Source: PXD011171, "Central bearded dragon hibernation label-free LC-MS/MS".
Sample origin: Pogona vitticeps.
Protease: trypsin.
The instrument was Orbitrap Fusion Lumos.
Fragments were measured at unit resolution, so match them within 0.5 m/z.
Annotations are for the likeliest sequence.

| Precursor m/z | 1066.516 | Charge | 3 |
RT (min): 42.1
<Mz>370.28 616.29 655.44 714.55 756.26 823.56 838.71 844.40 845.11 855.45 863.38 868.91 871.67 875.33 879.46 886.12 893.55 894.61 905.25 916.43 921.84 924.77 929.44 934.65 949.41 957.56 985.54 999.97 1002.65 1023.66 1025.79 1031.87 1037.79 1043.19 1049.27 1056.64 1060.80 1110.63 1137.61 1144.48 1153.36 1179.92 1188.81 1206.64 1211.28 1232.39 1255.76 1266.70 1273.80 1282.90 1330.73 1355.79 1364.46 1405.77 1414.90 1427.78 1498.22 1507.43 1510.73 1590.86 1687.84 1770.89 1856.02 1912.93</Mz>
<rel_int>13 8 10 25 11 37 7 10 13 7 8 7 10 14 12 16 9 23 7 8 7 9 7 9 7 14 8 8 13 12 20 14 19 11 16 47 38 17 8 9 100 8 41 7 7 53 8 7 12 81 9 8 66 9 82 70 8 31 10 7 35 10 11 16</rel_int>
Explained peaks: 655.44 y6 | 823.56 y8 | 894.61 y9 | 1023.66 y10 | 1110.63 y11 | 1273.80 y12 | 1330.73 y13 | 1427.78 y14 | 714.55 y14²⁺ | 1590.86 y15 | 1687.84 y16 | 844.40 y16²⁺ | 1856.02 y18 | 1912.93 y19 | 1025.79 y20²⁺ | 1153.36 y23²⁺ | 1188.81 y24²⁺ | 1232.39 y25²⁺ | 1282.90 y26²⁺ | 855.45 y26³⁺ | 1364.46 y27²⁺ | 1414.90 y28²⁺ | 1507.43 y30²⁺ | 1037.79 y31³⁺ | 370.28 b4 | 893.55 b9 | 1510.73 b16 | 756.26 b16²⁺ | 1770.89 b18 | 886.12 b18²⁺ | 934.65 b19²⁺ | 1255.76 y12-H2O | 1405.77 y28-H2O²⁺ | 1498.22 y30-H2O²⁺ | 616.29 b6-H2O | 875.33 b9-H2O | 1060.80 parent-H2O³⁺
Proposed sequence: SPGQTYTSAPASHGPAPYPGYSEAPAPASKPR [99%]
Elemental formula: C142H209N39O46
Intensity explained: 77%
Organism: Pogona vitticeps
Residues whose order the peaks leave open: G3-Q4, P10-S12, P15-A16, P25-A26, P27-R32